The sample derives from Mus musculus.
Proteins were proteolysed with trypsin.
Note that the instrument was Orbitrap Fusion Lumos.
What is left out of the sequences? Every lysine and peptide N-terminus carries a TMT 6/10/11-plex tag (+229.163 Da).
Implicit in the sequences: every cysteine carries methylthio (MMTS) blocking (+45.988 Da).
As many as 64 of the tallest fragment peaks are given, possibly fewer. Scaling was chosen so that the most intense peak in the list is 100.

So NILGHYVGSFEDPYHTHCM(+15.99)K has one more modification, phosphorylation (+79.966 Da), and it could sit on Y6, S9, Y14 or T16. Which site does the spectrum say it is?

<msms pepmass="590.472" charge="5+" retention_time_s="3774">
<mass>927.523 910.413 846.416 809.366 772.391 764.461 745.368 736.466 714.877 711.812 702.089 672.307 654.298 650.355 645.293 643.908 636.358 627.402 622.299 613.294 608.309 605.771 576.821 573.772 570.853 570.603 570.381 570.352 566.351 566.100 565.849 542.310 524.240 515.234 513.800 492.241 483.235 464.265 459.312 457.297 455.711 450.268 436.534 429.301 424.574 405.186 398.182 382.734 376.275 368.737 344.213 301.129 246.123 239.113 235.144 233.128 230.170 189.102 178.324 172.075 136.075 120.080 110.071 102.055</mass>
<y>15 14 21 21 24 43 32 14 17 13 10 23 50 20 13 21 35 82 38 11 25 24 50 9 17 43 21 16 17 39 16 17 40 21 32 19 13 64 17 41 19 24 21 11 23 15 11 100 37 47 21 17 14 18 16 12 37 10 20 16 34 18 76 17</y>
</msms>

The modification resides on S9; written in full, NILGHYVGS(+79.97)FEDPYHTHCM(+15.99)K. On the basis of b6^2 at 464.265, b7^2 at 513.800 and b8^2 at 542.310, the site that fits is S9, not Y6. A fit to y8^3 at 436.534, y7^2 at 605.771 and y8^2 at 654.298 is obtained with S9 and not with Y14. Supporting ion data: y6^2 at 524.240, y7^2 at 605.771 and y8^2 at 654.298. Fit: S9, not T16.

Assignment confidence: confident
Annotation:
102.055 → imm. E
110.071 → imm. H
120.080 → imm. F
136.075 → imm. Y
230.170 → intact tag
239.113 → internal HT
301.129 → internal HY
344.213 → b1
376.275 → y1
382.734 → b5^2
398.182 → internal PYH
405.186 → y4^2
429.301 → a2
436.534 → y8^3
455.711 → y5^2
457.297 → b2
459.312 → y2-64
464.265 → b6^2
492.241 → y6-64^2
513.800 → b7^2
515.234 → y6-18^2
524.240 → y6^2
542.310 → b8^2
570.381 → b3
573.772 → y7-64^2
576.821 → b9-98^2
605.771 → y7^2
608.309 → y3-64
622.299 → y8-64^2
627.402 → b4
645.293 → y8-18^2
650.355 → b10-98^2
654.298 → y8^2
672.307 → y3
711.812 → y9^2
714.877 → b11-98^2
736.466 → a5
745.368 → y4-64
764.461 → b5
772.391 → b12-98^2
809.366 → y4
846.416 → y5-64
910.413 → y5
927.523 → b6